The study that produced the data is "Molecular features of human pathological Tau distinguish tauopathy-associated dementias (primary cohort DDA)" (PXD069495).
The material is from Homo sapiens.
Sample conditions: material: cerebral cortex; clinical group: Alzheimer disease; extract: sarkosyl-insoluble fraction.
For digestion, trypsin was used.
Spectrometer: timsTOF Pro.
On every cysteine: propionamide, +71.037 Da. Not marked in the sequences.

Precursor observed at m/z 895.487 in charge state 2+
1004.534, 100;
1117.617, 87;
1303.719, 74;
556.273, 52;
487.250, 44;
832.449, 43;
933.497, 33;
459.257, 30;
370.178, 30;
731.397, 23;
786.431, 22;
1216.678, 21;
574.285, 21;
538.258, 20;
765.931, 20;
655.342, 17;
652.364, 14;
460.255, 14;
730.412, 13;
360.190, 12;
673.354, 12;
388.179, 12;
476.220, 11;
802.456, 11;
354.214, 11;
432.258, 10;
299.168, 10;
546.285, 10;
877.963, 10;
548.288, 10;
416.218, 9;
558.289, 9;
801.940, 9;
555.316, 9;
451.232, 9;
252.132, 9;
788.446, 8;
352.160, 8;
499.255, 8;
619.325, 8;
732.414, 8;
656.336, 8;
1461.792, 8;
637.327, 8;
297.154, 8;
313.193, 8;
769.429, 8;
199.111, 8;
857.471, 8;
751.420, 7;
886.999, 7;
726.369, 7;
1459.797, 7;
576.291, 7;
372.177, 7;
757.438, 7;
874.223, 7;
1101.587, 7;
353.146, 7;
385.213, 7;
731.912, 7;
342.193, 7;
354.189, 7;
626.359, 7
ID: STAAGVSVIATTALDKER - almost certain
Intensity explained: 67% | Bond coverage: 11 of 17 | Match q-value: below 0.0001 | Protein: Serine/threonine-protein kinase DCLK1 (DCLK1, O15075) | Position in protein: 677-694 | Precursor neutral mass: 1788.959 Da
Peaks accounted for: a5 360.190, b5-H2O 370.178, b5 388.179, y3 432.258, a6 459.257, b6 487.250, a7 546.285, b7-H2O 556.273, b7 574.285, y12++ 652.364, b8-H2O 655.342, b8 673.354, y14++ 730.412, y6 731.397, y15++ 765.931, b9 786.431, y7 832.449, b10 857.471, y8 933.497, y9 1004.534, y10 1117.617, y11 1216.678, y12 1303.719, y14 1459.797